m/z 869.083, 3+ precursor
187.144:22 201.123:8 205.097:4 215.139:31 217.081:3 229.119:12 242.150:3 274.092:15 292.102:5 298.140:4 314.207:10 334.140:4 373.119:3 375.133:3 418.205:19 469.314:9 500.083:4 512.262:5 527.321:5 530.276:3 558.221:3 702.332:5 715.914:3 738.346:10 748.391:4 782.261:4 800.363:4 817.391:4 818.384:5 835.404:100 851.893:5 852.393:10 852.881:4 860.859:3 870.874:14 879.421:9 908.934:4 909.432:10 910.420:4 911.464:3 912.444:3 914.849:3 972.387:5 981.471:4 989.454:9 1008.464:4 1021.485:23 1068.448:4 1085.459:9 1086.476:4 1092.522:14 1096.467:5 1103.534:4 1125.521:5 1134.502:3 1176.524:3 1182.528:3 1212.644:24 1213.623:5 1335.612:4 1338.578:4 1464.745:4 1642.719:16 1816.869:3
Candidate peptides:
#1 TLVESVC(cam)PDAAGAELAWPPEEHAR | highly likely
Modifications: carbamidomethylation on C7
Theoretical neutral mass: 2604.2279 Da
Cleavages seen: 9 of 23
Taxon: Homo sapiens
Precursor neutral mass: 2604.227 Da
Assignments:
512.262  y4
738.346  y6
835.404  y7
418.205  y7++
1021.485  y8
1092.522  y9
1816.869  y17
908.934  y17++
215.139  b2
314.207  b3
530.276  b5
817.391  y7-H2O
818.384  y7-NH3
851.893  y16-NH3++
1125.521  b11-H2O
187.144  a2
201.123  int VE-CO
217.081  int ES
229.119  int VE
373.119  int C(cam)PD
852.393  y16-NH3++ isotope

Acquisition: The sample originates from Homo sapiens. Method development for a DNA pull-down combined with on-bead digestion and dimethyl labeling or label-free LC-MS/MS quantification to identify transcription factors binding specific DNA motifs. Pull-down conditions (digestion, detergent, extract and DNA amounts) are optimised with an SP1 motif, then applied to GATA1, RUNX1 and SP1 motifs in K562 cells, primary foreskin fibroblasts and PBMCs, alongside deep nuclear proteomes of K562 and PBMCs. Conditions of this sample: material: peripheral blood mononuclear cell nuclear extract; treatment: none (nuclear proteome); extract: nuclear extract, FASP digest; method: label-free, SAX fractionation; fraction: SAX pH 3. Acquired with HCD fragmentation.